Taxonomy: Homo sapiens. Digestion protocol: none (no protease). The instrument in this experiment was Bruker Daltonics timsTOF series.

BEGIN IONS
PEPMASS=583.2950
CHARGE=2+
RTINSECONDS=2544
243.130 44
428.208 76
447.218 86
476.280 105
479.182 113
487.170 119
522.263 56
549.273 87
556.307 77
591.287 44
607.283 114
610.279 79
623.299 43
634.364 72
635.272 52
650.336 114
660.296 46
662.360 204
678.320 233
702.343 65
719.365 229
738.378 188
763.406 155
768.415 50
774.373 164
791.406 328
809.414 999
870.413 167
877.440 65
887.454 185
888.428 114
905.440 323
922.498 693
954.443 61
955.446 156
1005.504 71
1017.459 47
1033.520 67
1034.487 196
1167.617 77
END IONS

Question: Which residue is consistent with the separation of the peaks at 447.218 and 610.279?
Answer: Difference 163.061, in line with tyrosine (Y) (residue mass 163.063).

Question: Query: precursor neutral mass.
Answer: It is 1164.575 Da, since (m/z − 1.00728) × 2 gives that value.

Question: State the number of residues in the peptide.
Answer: 9 residues.

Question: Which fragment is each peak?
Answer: 809.414 = y(6), 922.498 = y(7), 791.406 = y(6)-18, 905.440 = b(7), 719.365 = b(6), 1034.487 = b(8), 738.378 = y(5), 887.454 = b(7)-18, 607.283 = int KYWE, 888.428 = b(7)-17, 479.182 = int YWE, 476.280 = int IAKY, 549.273 = int AKYW, 447.218 = y(3), 610.279 = y(4), 556.307 = b(5), 428.208 = b(4), 1033.520 = y(8)-17, 702.343 = b(6)-17, 877.440 = a(7), 1017.459 = b(8)-17, 243.130 = y(2)-18

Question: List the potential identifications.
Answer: DQIAKYWEL
Confidence: 99%

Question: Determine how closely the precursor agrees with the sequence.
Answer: Since the calculated m/z is 583.2980, the error works out to -5.2 ppm.

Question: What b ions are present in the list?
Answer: b4, b5, b6, b7 and b8.